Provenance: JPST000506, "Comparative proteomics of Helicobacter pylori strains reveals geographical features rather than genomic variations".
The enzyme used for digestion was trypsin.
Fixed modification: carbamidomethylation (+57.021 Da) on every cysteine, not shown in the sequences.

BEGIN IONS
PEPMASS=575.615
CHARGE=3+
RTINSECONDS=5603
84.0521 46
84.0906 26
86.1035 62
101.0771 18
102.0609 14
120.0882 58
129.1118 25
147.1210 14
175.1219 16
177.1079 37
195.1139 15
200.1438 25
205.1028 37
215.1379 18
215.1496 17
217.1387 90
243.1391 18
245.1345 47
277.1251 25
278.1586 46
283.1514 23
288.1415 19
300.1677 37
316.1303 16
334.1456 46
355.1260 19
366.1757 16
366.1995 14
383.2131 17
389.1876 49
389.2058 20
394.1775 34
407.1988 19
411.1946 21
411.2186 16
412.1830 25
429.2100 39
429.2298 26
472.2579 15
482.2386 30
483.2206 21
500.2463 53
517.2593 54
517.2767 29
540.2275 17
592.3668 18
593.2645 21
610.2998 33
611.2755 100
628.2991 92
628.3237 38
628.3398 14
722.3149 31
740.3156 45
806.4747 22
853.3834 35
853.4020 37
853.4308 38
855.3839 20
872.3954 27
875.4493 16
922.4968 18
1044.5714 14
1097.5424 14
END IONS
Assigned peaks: 278.1586 y2 +MK, 407.1988 y3 +E, 611.2755 y5 +GF, 740.3156 y6 +E, 853.4020 y7 +L, 1097.5424 y9 +PF, 300.1677 b3 +KGN, 429.2100 b4 +E, 500.2463 b5 +A, 628.2991 b6 +Q, 872.3954 b8 +PF, 389.1876 y3-18, 593.2645 y5-18, 722.3149 y6-18, 283.1514 b3-17, 411.1946 b4-18, 412.1830 b4-17, 482.2386 b5-18, 483.2206 b5-17, 610.2998 b6-18, 855.3839 b8-17, 472.2579 a5, 316.1303 internal-EGF-18, 334.1456 internal-EGF
Match: KGNEAQPFLEGFEMK, confident, 99%
Elemental formula: C77H117N19O24S; Explained intensity: 44%; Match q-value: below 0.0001